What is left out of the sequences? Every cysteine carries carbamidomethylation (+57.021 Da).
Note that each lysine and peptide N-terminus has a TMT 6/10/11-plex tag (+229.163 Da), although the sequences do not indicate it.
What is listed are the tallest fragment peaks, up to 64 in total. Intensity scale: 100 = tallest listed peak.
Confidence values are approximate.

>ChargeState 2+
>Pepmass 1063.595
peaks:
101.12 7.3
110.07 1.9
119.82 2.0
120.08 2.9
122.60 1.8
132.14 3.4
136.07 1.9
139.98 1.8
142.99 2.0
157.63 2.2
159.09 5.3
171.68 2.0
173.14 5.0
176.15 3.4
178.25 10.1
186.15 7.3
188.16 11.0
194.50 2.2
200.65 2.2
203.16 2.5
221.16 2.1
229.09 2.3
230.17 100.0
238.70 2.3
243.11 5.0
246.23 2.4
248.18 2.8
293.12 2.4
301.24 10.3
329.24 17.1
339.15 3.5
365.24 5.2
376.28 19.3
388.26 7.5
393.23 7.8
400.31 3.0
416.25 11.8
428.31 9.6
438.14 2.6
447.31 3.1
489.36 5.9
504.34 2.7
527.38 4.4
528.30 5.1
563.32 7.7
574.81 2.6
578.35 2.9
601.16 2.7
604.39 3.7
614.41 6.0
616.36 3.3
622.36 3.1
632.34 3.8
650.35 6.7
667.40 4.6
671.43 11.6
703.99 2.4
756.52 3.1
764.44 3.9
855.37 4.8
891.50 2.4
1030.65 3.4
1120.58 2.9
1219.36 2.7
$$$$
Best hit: WFSIQNNQLVYQK, probability 99%
Modifications: only the fixed ones | Calculated mass: 2125.1726 Da | Matched intensity: 42% | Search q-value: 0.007 | Order taken from the database: I4-Q5, N6-V10
Annotation: whole tag (230.17); y1 (376.28); a1 (388.26); b1 (416.25); y2 (504.34); b2 (563.32); a3 (622.36); b3-H2O (632.34); b3 (650.35); y3 (667.40); b5 (891.50)

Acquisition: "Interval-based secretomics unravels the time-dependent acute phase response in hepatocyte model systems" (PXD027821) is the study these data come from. Sampled organism(s): Homo sapiens. The sample: material: secretome (cell culture supernatant). The proteins were cleaved with trypsin. Acquisition was done on Q Exactive.